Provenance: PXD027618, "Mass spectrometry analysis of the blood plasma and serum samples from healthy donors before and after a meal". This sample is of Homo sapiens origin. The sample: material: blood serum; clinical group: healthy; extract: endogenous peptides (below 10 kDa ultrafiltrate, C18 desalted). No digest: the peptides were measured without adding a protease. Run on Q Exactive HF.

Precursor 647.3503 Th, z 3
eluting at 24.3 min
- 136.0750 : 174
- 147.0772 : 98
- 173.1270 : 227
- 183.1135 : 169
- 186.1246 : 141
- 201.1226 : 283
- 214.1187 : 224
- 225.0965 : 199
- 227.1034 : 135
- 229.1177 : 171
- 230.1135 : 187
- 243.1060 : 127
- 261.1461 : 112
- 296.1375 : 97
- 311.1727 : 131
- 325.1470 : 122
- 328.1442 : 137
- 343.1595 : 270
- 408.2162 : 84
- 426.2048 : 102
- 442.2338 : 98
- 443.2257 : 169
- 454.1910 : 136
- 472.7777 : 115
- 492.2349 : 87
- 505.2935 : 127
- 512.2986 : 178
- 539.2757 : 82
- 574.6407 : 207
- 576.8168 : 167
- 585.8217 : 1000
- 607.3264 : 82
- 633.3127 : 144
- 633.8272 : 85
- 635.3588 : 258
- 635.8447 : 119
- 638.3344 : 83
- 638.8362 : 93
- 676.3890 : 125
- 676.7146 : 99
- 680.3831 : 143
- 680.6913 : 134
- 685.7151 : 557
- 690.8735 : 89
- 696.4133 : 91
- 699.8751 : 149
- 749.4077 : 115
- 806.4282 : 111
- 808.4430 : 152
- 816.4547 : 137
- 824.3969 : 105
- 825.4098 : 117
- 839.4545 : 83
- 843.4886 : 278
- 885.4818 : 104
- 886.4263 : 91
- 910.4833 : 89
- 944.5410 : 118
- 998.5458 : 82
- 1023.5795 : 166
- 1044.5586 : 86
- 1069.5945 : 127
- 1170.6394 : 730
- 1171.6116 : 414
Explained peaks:
a2: 173.1270
b2-H2O: 183.1135
b2: 201.1226
y2: 261.1461
b3-H2O: 311.1727
internal-NVE: 343.1595
b4-NH3: 426.2048
b4: 443.2257
y9^2: 472.7777
y11-H2O^2: 576.8168
y11^2: 585.8217
y12^2: 635.3588
y13-H2O^2: 690.8735
y13^2: 699.8751
y14^2: 749.4077
y15^2: 806.4282
y8: 843.4886
y9: 944.5410
y11: 1170.6394
Peptide: VTQNVEVPETPKASKALE
How sure: 0.99
Runners-up: nothing close
Precursor error: +1.5 ppm; Share of listed intensity explained: 42%; Bond coverage: 9 of 17; Source protein: Melanoma-associated antigen D2 (MAGED2, Q9UNF1); Protein positions: 33-50; Species: Homo sapiens